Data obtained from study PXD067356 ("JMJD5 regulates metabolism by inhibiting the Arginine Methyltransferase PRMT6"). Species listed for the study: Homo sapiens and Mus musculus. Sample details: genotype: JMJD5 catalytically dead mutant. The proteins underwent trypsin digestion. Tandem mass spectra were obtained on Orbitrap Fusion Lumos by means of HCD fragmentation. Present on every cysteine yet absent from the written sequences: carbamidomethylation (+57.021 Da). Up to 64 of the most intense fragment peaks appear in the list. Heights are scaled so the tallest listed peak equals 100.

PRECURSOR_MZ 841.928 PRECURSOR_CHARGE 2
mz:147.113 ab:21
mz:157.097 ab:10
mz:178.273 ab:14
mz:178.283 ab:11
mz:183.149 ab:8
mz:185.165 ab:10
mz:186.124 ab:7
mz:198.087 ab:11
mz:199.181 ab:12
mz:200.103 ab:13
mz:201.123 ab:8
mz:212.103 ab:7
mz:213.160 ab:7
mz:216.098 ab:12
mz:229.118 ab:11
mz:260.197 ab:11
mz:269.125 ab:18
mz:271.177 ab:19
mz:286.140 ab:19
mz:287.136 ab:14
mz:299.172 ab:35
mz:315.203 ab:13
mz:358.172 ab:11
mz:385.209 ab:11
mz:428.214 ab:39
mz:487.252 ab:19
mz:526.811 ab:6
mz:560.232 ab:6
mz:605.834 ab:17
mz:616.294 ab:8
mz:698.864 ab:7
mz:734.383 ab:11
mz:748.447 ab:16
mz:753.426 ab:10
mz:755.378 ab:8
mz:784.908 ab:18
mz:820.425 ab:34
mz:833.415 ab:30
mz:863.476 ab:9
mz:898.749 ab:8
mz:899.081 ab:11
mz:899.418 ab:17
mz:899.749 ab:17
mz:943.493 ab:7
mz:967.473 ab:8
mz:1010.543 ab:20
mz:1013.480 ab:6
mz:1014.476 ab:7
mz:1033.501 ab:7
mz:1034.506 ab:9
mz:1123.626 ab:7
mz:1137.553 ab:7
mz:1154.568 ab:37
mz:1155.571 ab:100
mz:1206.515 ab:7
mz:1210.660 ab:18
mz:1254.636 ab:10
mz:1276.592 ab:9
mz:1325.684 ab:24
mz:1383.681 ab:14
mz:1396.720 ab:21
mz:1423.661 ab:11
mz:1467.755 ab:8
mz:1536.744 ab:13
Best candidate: [Carbamyl]-ATAADSLFDRQGFLK (prob. 0.80)
Explained peaks:
y1	147.113
y2	260.197
y6	748.447
y7	863.476
y8	1010.543
y9	1123.626
y10	1210.660
y10^2	605.834
y11	1325.684
y12	1396.720
y12^2	698.864
y13	1467.755
y13^2	734.383
y14^2	784.908
b2	216.098
b3	287.136
b4	358.172
b6	560.232
b12	1276.592
b13	1423.661
b14	1536.744
b2-18	198.087
b3-18	269.125
precursor-17^2	833.415